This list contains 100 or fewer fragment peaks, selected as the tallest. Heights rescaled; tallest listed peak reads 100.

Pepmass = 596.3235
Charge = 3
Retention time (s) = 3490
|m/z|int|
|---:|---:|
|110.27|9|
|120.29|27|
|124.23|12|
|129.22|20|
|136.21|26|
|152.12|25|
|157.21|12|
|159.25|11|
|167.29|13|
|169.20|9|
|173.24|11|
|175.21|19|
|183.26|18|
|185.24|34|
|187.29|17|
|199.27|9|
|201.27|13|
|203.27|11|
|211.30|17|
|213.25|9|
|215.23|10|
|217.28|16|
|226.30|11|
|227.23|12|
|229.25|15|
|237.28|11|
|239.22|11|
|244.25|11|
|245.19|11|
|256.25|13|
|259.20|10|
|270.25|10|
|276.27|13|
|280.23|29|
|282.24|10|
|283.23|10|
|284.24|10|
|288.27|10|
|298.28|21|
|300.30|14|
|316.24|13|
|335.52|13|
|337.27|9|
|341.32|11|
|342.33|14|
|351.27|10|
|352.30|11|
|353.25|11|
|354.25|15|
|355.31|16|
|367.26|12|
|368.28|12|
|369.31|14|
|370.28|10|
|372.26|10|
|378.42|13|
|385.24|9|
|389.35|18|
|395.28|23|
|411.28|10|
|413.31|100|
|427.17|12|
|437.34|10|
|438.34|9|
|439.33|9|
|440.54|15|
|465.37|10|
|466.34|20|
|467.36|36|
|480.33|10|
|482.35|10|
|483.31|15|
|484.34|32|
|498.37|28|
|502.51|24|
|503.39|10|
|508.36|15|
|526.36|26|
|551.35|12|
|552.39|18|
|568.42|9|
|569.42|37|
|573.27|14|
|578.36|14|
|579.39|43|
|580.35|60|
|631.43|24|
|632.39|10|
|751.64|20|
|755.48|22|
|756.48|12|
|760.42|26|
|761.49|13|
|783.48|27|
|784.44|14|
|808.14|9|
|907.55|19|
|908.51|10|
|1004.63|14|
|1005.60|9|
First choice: GDIMRPIPFEELLTR, probability 99%
Theoretical neutral mass: 1785.9447 Da | Mass error: +2.2 ppm | Backbone bonds with an ion: 10 of 14 | Protein match: Putative oxidoreductase YgfK (ygfK, Q8XD75) | Residues: 2-16 | Measured neutral mass: 1785.949 Da
Peaks accounted for:
157.21,y1-18
175.21,y1
259.20,y2-17
276.27,y2
389.35,y3
484.34,y4-18
573.27,b5
631.43,y5
632.39,y5+i
751.64,y12^2
760.42,y6
761.49,y6+i
783.48,b7
784.44,b7+i
808.14,y13^2
907.55,y7
908.51,y7+i
1004.63,y8
1005.60,y8+i

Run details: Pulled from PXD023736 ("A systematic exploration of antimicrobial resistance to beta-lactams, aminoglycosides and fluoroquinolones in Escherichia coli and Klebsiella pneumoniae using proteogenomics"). The sample was sourced from Escherichia coli. Overnight Mueller-Hinton II broth cultures pelleted; lysis in deoxycholate buffer with heat and sonication, reduction, alkylation, acetone precipitation, trypsin digestion; nano-LC C18 90-min gradient, Orbitrap Fusion Lumos DDA, HCD with ion trap MS/MS. Digestion of the proteins employed trypsin. The instrument was Orbitrap Fusion Lumos, and the fragmentation method was HCD. Fragment tolerance: 0.5 m/z.